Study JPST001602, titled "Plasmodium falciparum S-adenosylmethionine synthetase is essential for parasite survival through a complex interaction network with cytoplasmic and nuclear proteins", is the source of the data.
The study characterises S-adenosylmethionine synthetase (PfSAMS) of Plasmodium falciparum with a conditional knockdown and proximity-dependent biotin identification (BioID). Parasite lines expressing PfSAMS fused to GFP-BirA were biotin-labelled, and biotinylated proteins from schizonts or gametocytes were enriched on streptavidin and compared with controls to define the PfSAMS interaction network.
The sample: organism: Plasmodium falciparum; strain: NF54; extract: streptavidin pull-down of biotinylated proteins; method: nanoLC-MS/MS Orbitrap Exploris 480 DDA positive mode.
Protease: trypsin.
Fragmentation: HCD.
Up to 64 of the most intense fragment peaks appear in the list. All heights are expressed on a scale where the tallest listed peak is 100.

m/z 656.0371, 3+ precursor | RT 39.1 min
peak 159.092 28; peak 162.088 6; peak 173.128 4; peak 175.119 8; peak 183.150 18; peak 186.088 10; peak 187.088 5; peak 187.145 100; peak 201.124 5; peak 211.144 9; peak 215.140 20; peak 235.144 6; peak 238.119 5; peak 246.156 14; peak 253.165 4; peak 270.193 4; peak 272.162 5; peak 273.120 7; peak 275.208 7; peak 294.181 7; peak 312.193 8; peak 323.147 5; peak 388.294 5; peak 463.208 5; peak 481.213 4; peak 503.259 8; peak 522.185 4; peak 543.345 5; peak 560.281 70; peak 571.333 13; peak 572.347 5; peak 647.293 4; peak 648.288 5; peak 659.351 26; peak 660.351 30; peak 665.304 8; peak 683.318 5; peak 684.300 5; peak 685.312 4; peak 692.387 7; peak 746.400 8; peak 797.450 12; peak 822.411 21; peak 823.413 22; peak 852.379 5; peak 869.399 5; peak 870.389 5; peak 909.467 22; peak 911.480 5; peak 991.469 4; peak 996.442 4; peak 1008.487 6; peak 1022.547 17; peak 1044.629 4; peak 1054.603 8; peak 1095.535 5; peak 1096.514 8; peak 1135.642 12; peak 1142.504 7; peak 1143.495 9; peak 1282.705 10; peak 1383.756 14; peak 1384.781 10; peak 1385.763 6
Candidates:
* TLGTPITFLIYNEDIKK [99%]
Modified residues: none
Molecular formula: C92H148N20O27
Calculated mass: 1965.0823 Da
Backbone bonds with an ion: 11 of 16
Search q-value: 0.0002
Measured neutral mass: 1965.089 Da
Annotated peaks:
peak 159.092 28 (none); peak 162.088 6 (none); peak 173.128 4 (none); peak 175.119 8 (none); peak 183.150 18 (none); peak 186.088 10 (none); peak 187.088 5 (none); peak 187.145 100 (a2); peak 201.124 5 (none); peak 211.144 9 (none); peak 215.140 20 (b2); peak 235.144 6 (none); peak 238.119 5 (none); peak 246.156 14 (none); peak 253.165 4 (none); peak 270.193 4 (none); peak 272.162 5 (b3); peak 273.120 7 (none); peak 275.208 7 (y2); peak 294.181 7 (internal TPI-H2O); peak 312.193 8 (internal TPI); peak 323.147 5 (none); peak 388.294 5 (y3); peak 463.208 5 (none); peak 481.213 4 (none); peak 503.259 8 (y8-NH3^2); peak 522.185 4 (internal YNED); peak 543.345 5 (none); peak 560.281 70 (none); peak 571.333 13 (none); peak 572.347 5 (internal PITFL); peak 647.293 4 (none); peak 648.288 5 (none); peak 659.351 26 (none); peak 660.351 30 (none); peak 665.304 8 (none); peak 683.318 5 (none); peak 684.300 5 (none); peak 685.312 4 (none); peak 692.387 7 (y11^2); peak 746.400 8 (y6); peak 797.450 12 (y13^2); peak 822.411 21 (none); peak 823.413 22 (none); peak 852.379 5 (none); peak 869.399 5 (none); peak 870.389 5 (none); peak 909.467 22 (y7); peak 911.480 5 (none); peak 991.469 4 (none); peak 996.442 4 (none); peak 1008.487 6 (none); peak 1022.547 17 (y8); peak 1044.629 4 (none); peak 1054.603 8 (none); peak 1095.535 5 (none); peak 1096.514 8 (none); peak 1135.642 12 (y9); peak 1142.504 7 (none); peak 1143.495 9 (none); peak 1282.705 10 (y10); peak 1383.756 14 (y11); peak 1384.781 10 (none); peak 1385.763 6 (none)